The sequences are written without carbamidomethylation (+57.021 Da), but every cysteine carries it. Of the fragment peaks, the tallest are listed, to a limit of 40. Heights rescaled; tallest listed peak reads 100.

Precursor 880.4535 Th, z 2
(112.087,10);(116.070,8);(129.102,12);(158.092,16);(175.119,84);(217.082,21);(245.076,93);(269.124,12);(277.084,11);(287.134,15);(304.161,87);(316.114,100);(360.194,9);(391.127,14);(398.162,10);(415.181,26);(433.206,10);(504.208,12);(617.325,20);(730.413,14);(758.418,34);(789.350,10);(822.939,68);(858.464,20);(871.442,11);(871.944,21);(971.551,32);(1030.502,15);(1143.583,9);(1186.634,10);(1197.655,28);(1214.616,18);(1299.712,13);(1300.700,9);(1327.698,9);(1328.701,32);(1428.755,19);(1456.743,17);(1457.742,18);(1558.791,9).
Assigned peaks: {"112.087": "imm. R-NH3", "158.092": "y1-NH3", "175.119": "y1", "217.082": "a2", "245.076": "b2", "287.134": "y2-NH3", "304.161": "y2", "316.114": "b3", "415.181": "b4", "433.206": "y3", "617.325": "y5", "730.413": "y6", "758.418": "y13^2", "789.350": "b7", "822.939": "y14^2", "858.464": "y7", "871.442": "parent-H2O^2", "871.944": "parent-NH3^2", "971.551": "y8", "1030.502": "b9", "1143.583": "b10", "1197.655": "y10-NH3", "1214.616": "b11", "1299.712": "a12", "1327.698": "b12", "1328.701": "y11-NH3", "1428.755": "a13", "1456.743": "b13", "1457.742": "b13 iso1"}
Interpretation: DEAVMSRLQLAIEER
Conf.: firm
Precursor neutral mass: 1758.892 Da | Order taken from the database: M5-R7

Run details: Recorded for this sample: run type: standard. The peptide ions were fragmented by HCD. These are synthetic peptides, not a digest.